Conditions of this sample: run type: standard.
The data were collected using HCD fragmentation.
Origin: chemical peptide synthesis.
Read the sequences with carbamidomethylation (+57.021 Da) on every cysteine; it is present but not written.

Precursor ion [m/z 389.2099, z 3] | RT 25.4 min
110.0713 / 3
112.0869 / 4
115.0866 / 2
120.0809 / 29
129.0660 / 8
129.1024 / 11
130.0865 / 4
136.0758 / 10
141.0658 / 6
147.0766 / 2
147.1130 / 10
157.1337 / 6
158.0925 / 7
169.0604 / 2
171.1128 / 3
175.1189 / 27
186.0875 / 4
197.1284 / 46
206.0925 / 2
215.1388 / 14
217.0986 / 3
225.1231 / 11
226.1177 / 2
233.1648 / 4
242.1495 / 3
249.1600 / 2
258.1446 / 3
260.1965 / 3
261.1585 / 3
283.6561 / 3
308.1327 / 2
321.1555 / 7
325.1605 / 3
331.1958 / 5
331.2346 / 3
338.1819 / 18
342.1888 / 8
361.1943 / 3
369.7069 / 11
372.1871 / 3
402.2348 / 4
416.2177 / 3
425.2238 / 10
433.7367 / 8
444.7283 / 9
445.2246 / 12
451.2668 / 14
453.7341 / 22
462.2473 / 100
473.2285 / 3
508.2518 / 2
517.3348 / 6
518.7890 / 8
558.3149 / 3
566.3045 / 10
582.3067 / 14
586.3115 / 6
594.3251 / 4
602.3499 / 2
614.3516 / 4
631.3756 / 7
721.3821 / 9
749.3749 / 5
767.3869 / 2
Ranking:
1) ELGQRMLYR - 0.99
Theoretical neutral mass: 1164.6074 Da
Precursor error: +0.4 ppm
Explained intensity: 58%
Bond coverage: 8 of 8
Order not shown by the fragments: none
What each peak is:
- 175.1189: y1
- 338.1819: y2
- 451.2668: y3
- 582.3067: y4
- 369.7069: y5^2
- 433.7367: y6^2
- 462.2473: y7^2
- 518.7890: y8^2
- 158.0925: y1-17
- 321.1555: y2-17
- 721.3821: y5-17
- 361.1943: y5-17^2
- 425.2238: y6-17^2
- 453.7341: y7-17^2
- 225.1231: b2-18
- 566.3045: b5-18
- 283.6561: b5-18^2
- 215.1388: a2
- 171.1128: int LG
- 186.0875: int GQ
- 342.1888: int GQR
- 473.2285: int GQRM
- 112.0869: imm. R-17
- 136.0758: imm. Y